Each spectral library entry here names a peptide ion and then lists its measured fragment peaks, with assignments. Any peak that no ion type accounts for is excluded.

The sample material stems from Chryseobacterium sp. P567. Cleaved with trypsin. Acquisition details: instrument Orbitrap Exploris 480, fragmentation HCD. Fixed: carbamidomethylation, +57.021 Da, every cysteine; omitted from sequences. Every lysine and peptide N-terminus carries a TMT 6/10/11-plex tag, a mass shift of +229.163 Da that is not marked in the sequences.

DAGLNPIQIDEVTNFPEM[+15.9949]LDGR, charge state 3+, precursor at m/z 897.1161
183.149 132 PI-CO internal
211.144 40 PI internal
229.118 34 ID internal
230.170 232 whole tag
232.140 207 y2
245.077 62 DE internal
339.203 130 PIQ internal
347.167 33 y3
357.176 35 QID internal
473.256 93 b3
543.288 34 y5-CH4SO
558.344 39 a4
567.315 33 PIQID internal
586.340 179 b4
672.385 42 a5
700.382 999 b5
769.383 200 y7-CH4SO
797.434 61 b6
833.380 183 y7
882.523 53 a7
910.518 229 b7
916.450 69 y8-CH4SO
980.450 47 y8
1030.495 64 y9-CH4SO
1038.577 137 b8
1094.492 44 y9
1131.542 117 y10-CH4SO
1195.541 66 y10
1230.610 36 y11-CH4SO
1474.679 36 y13-CH4SO
Certainty: 99%

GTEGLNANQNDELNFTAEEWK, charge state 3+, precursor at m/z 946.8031
120.081 183 Imm-F
230.077 119 ND internal
230.170 383 whole tag
243.109 138 NQ internal
245.077 113 DE internal
262.118 133 NF internal
359.119 150 NDE internal
376.275 986 y1
388.239 129 b2
517.281 330 b3
562.354 999 y2
574.303 379 b4
659.391 242 a5
687.387 720 b5
691.397 552 y3
801.428 809 b6
820.438 591 y4
844.469 111 a7
872.466 719 b7
891.475 659 y5
986.508 479 b8
992.523 646 y6
1114.568 277 b9
1139.592 279 y7
1228.611 108 b10
1229.611 111 b10 M+1
1253.636 259 y8
1254.637 317 y8 M+1
1343.638 135 b11
1344.641 156 b11 M+1
1472.679 144 b12
1473.686 179 b12 M+1
Certainty: 99%

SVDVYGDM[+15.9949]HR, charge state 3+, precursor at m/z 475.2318
110.071 155 Imm-H
136.075 810 Imm-Y
175.119 182 y1
230.170 268 whole tag
284.136 28 y5-CH4SO^2
312.178 58 y2
316.134 39 y5^2
317.202 65 b1
365.666 26 y6-CH4SO^2
388.275 30 a2
395.215 120 y3-CH4SO
397.665 24 y6^2
416.270 108 b2
459.213 43 y3
510.243 54 y4-CH4SO
531.297 999 b3
567.262 316 y5-CH4SO
574.242 32 y4
602.368 54 a4
630.365 302 b4
631.261 181 y5
730.326 193 y6-CH4SO
794.324 61 y6
Certainty: 99%

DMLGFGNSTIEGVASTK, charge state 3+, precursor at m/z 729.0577
120.081 314 Imm-F
187.071 63 EG internal
187.144 76 TI-CO internal
215.139 77 TI internal
230.170 223 whole tag
243.134 81 IE internal
300.155 77 IEG internal
345.197 64 b1
376.276 396 y1
476.237 126 b2
477.323 355 y2
564.355 799 y3
589.321 320 b3
617.381 66 y4-H2O
635.392 999 y4
646.342 535 b4
734.460 123 y5
765.415 101 a5
791.481 425 y6
793.410 454 b5
850.431 338 b6
920.524 259 y7
964.474 296 b7
1033.493 83 b8-H2O
1051.505 142 b8
1134.542 327 b9-H2O
1152.555 246 b9
Certainty: 99%

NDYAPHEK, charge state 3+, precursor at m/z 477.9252
110.071 340 Imm-H
136.076 364 Imm-Y
207.124 127 PH-CO internal
230.170 348 whole tag
235.119 236 PH internal
267.109 33 HE internal
321.692 649 y3^2
344.213 83 b1
361.213 49 y4-H2O^2
370.218 344 y4^2
376.276 520 y1
405.737 26 y5^2
459.240 999 b2
464.228 73 b6^2
487.267 54 y6^2
487.308 71 y2-H2O
505.318 981 y2
594.309 81 a3
622.303 838 b3
642.377 455 y3
665.344 216 a4
693.340 992 b4
739.429 274 y4
790.390 44 b5
Certainty: 99%

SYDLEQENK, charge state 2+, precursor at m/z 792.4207
230.170 999 whole tag
289.208 76 a1
317.202 160 b1
376.276 336 y1
452.269 88 a2
490.319 193 y2
595.293 563 b3
619.359 113 y3
708.378 138 b4
747.421 182 y4
783.417 310 parent-H2O^2
783.907 196 parent-NH3^2
837.415 247 b5
876.458 144 y5
965.474 114 b6
989.543 288 y6
1066.526 49 a7
1094.522 152 b7
1104.569 131 y7
1208.566 94 b8
1267.626 119 y8
Certainty: 99%